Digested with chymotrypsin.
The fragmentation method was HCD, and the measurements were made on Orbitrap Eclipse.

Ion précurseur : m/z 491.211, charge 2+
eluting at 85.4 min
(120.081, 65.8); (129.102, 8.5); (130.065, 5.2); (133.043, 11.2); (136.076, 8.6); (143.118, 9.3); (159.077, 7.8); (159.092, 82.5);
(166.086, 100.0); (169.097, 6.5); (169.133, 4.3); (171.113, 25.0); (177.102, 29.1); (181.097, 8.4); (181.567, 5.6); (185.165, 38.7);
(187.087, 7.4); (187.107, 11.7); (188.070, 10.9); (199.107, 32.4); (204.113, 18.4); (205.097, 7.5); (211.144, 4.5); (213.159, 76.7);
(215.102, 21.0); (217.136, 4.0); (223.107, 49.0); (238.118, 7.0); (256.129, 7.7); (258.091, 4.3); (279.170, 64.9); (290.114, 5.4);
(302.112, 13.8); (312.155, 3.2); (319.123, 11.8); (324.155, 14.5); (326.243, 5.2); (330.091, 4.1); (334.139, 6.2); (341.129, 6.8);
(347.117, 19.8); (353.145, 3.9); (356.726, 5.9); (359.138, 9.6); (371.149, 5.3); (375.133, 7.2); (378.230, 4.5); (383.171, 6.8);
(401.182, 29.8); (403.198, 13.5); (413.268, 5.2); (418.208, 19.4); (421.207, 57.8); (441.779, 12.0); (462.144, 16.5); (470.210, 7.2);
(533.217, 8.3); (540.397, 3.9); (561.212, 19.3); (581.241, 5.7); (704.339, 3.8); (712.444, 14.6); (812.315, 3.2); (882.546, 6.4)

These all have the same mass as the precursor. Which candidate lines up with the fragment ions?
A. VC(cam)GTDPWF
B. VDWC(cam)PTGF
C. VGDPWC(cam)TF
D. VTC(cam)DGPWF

B, which is VDWC(cam)PTGF.

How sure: confident
Assigned peaks:
120.081: imm F
133.043: imm C(cam)
159.077: internal TG
159.092: imm W
166.086: y1
171.113: internal PT-CO
181.097: internal PT-H2O
187.107: a2
199.107: internal PT
205.097: y2-H2O
215.102: b2
223.107: y2
238.118: internal PTG-H2O
256.129: internal PTG
258.091: internal C(cam)P
302.112: internal DW
319.123: internal WC(cam)-CO
324.155: y3
341.129: internal C(cam)PT-H2O
347.117: internal WC(cam)
359.138: internal C(cam)PT
383.171: b3-H2O
401.182: b3
403.198: y4-H2O
421.207: y4
462.144: internal DWC(cam)
533.217: a4
561.212: b4
581.241: y5